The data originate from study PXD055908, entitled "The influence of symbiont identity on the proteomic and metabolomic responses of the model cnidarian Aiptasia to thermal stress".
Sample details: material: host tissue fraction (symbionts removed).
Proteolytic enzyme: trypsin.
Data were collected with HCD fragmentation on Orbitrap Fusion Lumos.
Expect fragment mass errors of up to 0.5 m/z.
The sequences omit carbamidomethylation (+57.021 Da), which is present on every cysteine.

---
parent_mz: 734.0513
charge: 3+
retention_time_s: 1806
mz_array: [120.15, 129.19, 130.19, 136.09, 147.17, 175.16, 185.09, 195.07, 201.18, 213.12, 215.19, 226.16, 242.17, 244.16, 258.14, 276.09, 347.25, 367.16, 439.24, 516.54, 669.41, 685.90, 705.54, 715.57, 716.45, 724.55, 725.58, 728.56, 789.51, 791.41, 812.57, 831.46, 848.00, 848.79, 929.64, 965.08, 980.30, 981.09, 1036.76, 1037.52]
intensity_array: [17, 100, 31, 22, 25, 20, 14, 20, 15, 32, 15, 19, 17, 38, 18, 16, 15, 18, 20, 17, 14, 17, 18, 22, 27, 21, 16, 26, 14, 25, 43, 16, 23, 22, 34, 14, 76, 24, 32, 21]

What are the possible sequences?
KLTYAPERPQPQPFAEAEK (prob. 0.99)

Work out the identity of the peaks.
| m/z | ion |
|---|---|
| 120.15 | imm. F |
| 129.19 | y(1)-H2O |
| 136.09 | imm. Y |
| 147.17 | y(1) |
| 242.17 | b(2) |
| 258.14 | y(2)-H2O |
| 276.09 | y(2) |
| 347.25 | y(3) |
| 705.54 | b(12)²⁺ |
| 791.41 | y(7) |
| 812.57 | y(14)²⁺ |
| 848.00 | y(15)²⁺ |
| 929.64 | y(16)²⁺ |
| 980.30 | y(17)²⁺ |
| 1036.76 | y(18)²⁺ |

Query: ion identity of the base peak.
m/z 129.19 corresponds to y(1)-H2O, i.e. the last residue (K), charge 1+ after loss of water.

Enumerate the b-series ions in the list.
b2 and b12.

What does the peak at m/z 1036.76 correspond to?
m/z 1036.76 represents y(18)²⁺, namely the last 18 residues (LTYAPERPQPQPFAEAEK), charge 2+.

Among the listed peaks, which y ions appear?
y1, y2, y3, y7, y14, y15, y16, y17 and y18.